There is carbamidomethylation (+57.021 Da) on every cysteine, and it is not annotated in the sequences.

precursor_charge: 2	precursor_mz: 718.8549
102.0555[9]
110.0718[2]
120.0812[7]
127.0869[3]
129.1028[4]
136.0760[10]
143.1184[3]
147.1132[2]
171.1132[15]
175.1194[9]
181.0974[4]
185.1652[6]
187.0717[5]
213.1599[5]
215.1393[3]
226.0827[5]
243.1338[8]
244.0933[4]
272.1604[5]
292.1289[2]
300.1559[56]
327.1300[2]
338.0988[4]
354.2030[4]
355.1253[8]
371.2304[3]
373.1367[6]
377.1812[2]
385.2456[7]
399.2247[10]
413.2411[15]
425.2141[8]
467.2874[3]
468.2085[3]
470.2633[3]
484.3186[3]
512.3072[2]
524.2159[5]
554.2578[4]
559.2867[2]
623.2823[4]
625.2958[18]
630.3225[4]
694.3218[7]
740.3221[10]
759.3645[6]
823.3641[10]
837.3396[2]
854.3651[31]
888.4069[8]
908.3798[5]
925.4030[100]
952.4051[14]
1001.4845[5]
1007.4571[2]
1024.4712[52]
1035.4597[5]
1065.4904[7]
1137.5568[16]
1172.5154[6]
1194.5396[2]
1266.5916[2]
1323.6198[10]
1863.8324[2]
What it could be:
  IGELVANDAESYR (prob. 99%)
Modified residues: none
Monoisotopic mass: 1435.6943 Da
Mass error: +0.6 ppm
Matched intensity: 72%
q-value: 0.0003
Observed mass: 1435.695 Da
Fragment matches: 175.1194 -> y1 | 425.2141 -> y3 | 554.2578 -> y4 | 625.2958 -> y5 | 740.3221 -> y6 | 854.3651 -> y7 | 925.4030 -> y8 | 1024.4712 -> y9 | 1137.5568 -> y10 | 1266.5916 -> y11 | 1323.6198 -> y12 | 171.1132 -> b2 | 300.1559 -> b3 | 413.2411 -> b4 | 512.3072 -> b5 | 837.3396 -> y7-NH3 | 908.3798 -> y8-NH3 | 143.1184 -> a2 | 272.1604 -> a3 | 385.2456 -> a4 | 185.1652 -> int. LV-CO | 187.0717 -> int. GE | 213.1599 -> int. LV | 215.1393 -> int. EL-CO | 243.1338 -> int. EL | 399.2247 -> int. GELV | 102.0555 -> imm E | 136.0760 -> imm Y

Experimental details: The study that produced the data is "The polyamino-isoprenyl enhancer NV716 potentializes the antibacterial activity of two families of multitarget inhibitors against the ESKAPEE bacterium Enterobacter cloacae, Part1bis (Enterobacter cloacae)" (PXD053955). Species: Enterobacter cloacae. Sample details: strain: ATCC 23355; material: cell lysate; extract: streptavidin enrichment of click-labelled proteins. Digestion: trypsin. The instrument used was Q Exactive Plus. Where isotope peaks gave a fragment's charge, it was converted to its singly charged m/z.